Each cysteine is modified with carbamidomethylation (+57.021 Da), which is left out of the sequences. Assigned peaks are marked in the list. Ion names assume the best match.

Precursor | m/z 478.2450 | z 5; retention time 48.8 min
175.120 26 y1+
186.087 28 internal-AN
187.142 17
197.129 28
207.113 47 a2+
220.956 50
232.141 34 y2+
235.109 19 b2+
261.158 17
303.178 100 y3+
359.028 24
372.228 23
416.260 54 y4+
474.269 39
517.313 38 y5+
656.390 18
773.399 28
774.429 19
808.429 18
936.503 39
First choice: YANLDKEQLHDKNETATIAGR
Estimated confidence: 90%
Modified residues: none
Formula: C101H163N31O36
Precursor error: +0.4 ppm
Bond coverage: 6 of 20
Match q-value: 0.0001
Taxon: Streptococcus pneumoniae
Observed mass: 2386.189 Da
Residues whose order the peaks leave open: Y1-A2, N3-A16

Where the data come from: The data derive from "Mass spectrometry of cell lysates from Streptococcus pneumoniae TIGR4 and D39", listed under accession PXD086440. Species listed for the study: Streptococcus pneumoniae TIGR4 and Streptococcus pneumoniae D39. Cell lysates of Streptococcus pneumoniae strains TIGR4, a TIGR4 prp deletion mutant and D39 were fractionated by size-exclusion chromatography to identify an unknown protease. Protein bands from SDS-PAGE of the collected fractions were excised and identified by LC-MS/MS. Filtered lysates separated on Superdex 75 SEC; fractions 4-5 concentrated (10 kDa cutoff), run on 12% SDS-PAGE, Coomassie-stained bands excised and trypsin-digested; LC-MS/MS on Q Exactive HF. Recorded for this sample: strain: TIGR4; genotype: wild type; material: cell lysate; extract: size-exclusion fractions 4-5, >10 kDa, SDS-PAGE band. The protease here was trypsin. MS used: Q Exactive HF.